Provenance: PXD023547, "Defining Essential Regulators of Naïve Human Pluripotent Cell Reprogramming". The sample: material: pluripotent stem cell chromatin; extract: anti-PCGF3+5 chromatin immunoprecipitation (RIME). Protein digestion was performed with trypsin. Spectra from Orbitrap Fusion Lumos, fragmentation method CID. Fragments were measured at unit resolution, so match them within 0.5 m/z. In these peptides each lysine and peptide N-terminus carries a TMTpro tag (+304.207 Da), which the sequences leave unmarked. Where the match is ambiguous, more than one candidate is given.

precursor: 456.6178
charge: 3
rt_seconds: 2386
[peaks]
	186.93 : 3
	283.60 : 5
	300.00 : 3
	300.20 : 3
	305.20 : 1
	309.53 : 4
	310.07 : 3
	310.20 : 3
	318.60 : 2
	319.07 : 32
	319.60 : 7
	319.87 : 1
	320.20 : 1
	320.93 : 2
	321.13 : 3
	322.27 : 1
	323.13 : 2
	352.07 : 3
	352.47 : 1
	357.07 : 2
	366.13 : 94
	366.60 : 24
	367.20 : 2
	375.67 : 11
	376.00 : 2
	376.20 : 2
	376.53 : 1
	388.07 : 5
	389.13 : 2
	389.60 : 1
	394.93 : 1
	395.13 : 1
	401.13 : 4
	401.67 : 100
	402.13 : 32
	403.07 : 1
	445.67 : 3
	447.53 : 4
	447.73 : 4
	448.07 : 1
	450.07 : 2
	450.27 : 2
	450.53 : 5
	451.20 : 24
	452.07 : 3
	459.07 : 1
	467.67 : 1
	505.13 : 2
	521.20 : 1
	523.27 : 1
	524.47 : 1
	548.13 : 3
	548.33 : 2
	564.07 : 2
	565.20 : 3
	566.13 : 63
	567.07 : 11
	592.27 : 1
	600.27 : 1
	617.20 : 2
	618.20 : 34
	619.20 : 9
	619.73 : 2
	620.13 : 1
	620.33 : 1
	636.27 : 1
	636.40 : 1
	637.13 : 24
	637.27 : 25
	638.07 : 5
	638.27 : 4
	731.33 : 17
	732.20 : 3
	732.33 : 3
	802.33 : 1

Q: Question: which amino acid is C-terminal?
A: Lysine [K].

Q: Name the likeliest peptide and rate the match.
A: AEIIADK
Certainty: confident, 99%

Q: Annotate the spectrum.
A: 451.20: y1, 566.13: y2, 283.60: y2++, 637.27: y3, 319.07: y3++, 375.67: y4++, 376.20: b1, 618.20: b3, 731.33: b4, 366.13: b4++, 401.67: b5++, 452.07: y1 isotope, 567.07: y2 isotope, 732.20: b4 isotope

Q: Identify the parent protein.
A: Heterogeneous nuclear ribonucleoprotein A0 (HNRNPA0, Q13151), residues 127 to 133.

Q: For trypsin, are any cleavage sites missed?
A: Count: 0.

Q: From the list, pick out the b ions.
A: b1, b3, b4 and b5.